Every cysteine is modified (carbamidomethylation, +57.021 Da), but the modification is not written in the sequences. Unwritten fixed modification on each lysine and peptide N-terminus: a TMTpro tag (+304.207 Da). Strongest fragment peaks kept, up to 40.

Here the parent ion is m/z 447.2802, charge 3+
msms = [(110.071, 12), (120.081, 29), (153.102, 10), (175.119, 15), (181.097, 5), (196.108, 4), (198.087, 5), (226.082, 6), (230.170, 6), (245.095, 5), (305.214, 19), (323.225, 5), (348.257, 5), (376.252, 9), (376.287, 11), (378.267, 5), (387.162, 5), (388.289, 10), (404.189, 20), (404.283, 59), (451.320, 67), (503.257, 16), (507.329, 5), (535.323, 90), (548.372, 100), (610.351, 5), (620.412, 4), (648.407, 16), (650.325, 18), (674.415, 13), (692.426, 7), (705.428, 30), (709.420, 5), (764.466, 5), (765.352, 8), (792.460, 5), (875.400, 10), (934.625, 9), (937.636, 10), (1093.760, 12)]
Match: VMIGSPK (99%)
Modified residues: only the fixed ones
Molecular formula: C48[13C]14H108N10[15N]4O15S
Precursor mass error: -0.2 ppm
Backbone bonds with an ion: 6 of 6
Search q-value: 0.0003
Organism: Rattus norvegicus
Measured neutral mass: 1338.819 Da
Fragment annotation:
451.320	y1
548.372	y2
692.426	y4
404.283	b1
535.323	b2
648.407	b3
705.428	b4
792.460	b5
674.415	y4-H2O
376.287	a1
507.329	a2
620.412	a3
764.466	a5
305.214	whole tag

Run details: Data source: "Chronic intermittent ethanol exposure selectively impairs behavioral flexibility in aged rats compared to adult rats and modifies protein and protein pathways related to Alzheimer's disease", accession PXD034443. organism=Rattus norvegicus. Experimental condition: material: hippocampus; time: aged (70 weeks old at start); tmt mix: ethanol gavage and water gavage rats; fraction: 18. The protease used was trypsin. Recorded on Q Exactive HF.